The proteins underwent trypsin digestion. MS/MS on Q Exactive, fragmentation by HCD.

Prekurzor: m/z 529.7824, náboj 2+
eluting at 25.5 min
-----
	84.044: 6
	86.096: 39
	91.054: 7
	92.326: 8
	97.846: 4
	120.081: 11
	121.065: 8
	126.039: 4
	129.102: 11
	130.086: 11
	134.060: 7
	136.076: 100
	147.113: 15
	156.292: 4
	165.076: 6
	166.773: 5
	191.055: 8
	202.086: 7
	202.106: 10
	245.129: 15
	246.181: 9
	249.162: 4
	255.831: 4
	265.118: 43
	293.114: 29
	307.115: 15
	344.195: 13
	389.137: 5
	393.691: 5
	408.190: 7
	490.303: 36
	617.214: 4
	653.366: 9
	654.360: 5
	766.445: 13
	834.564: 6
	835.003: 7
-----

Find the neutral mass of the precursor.
Evaluating 2 × (m/z − 1.00728) gives 1057.550 Da.

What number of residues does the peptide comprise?
It contains 8 residues.

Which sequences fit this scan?
YEIYPFVK
Match probability: 99%

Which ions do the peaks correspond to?
y1 +K: 147.113
y2 +V: 246.181
y4 +PF: 490.303
y5 +Y: 653.366
y6 +I: 766.445
b2 +YE: 293.114
y1-H2O: 129.102
y1-NH3: 130.086
a2: 265.118
PF internal: 245.129
PFV internal: 344.195
YPF internal: 408.190
E-H2O immonium: 84.044
L/I immonium: 86.096
F immonium: 120.081
Y immonium: 136.076

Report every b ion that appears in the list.
b2.

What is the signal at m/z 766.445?
m/z 766.445 = y6; the last 6 residues (IYPFVK), charge 1+.

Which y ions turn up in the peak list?
y1, y2, y4, y5 and y6.